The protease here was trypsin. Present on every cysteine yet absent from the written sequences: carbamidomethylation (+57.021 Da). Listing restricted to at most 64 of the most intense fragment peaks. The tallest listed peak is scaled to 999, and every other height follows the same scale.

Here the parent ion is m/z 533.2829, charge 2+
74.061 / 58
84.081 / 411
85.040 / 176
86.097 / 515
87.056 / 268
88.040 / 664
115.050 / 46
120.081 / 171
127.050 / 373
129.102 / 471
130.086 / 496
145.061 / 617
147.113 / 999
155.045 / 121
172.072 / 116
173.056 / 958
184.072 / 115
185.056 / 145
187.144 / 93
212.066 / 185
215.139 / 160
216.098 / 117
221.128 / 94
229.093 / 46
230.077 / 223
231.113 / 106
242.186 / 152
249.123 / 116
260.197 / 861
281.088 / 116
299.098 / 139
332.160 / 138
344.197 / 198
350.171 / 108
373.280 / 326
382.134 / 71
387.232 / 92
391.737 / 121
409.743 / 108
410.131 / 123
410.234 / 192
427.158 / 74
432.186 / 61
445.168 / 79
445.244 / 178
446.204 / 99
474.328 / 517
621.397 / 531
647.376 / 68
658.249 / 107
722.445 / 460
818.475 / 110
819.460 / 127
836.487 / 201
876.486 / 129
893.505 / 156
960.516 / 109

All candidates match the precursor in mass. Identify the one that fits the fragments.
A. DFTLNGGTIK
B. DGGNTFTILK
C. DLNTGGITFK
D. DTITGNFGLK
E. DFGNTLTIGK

Option B, DGGNTFTILK.

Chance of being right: 0.99
Peak assignments: {"147.11": "y1", "173.06": "b2", "260.20": "y2", "88.04": "a1", "145.06": "a2", "621.40": "y5", "474.33": "y4", "86.10": "imm L/I", "130.09": "y1-NH3", "129.10": "y1-H2O", "722.45": "y6", "84.08": "imm K-NH3", "373.28": "y3", "87.06": "imm N", "230.08": "b3", "836.49": "y7", "410.23": "y7-NH3++", "212.07": "b3-H2O", "120.08": "imm F", "215.14": "int TI", "893.51": "y8", "242.19": "y2-H2O", "332.16": "int TFT-H2O", "876.49": "y8-NH3", "819.46": "y7-NH3", "155.05": "b2-H2O", "216.10": "int NT", "172.07": "int GN", "249.12": "int TF", "818.48": "y7-H2O", "350.17": "int TFT", "409.74": "y7-H2O++", "231.11": "int TF-H2O", "221.13": "int TF-CO", "187.14": "int TI-CO", "445.17": "b5", "427.16": "b5-H2O", "74.06": "imm T", "115.05": "int GG", "229.09": "int GGN"}